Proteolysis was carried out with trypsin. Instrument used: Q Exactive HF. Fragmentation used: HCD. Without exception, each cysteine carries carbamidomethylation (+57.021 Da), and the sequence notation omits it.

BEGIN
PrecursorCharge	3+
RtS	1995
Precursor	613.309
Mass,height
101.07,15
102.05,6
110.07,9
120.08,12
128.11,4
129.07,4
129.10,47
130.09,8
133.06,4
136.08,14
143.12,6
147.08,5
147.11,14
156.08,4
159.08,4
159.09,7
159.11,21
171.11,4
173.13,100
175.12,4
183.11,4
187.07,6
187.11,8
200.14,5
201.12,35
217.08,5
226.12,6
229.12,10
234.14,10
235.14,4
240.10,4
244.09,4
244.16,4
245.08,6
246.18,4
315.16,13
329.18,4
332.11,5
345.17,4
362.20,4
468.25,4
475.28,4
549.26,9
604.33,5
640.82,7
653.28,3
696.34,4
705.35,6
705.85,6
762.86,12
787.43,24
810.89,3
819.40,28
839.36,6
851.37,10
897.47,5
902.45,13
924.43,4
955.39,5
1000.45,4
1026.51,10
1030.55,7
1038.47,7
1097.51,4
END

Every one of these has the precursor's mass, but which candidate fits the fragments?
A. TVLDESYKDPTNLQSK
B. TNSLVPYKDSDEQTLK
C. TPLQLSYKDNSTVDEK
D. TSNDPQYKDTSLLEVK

Which one? A, TVLDESYKDPTNLQSK. Count the b and y ions that match: 12 for A, 1 for B, 1 for C and 2 for D.

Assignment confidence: secure, 99%
Annotated peaks: Q immonium 101.07, E immonium 102.05, y1-H2O 129.10, y1-NH3 130.09, Y immonium 136.08, y1 147.11, a2 173.13, b2-H2O 183.11, b2 201.12, internal ES 217.08, internal LD 229.12, y2 234.14, internal DE 245.08, internal TNL 329.18, internal DES 332.11, y3-NH3 345.17, y3 362.20, y4 475.28, y11^2 640.82, y12-H2O^2 696.34, y12^2 705.35, y12^2 13C 705.85, y13^2 762.86, y7 787.43, y14-NH3^2 810.89, y14^2 819.40, y8 902.45, y9 1030.55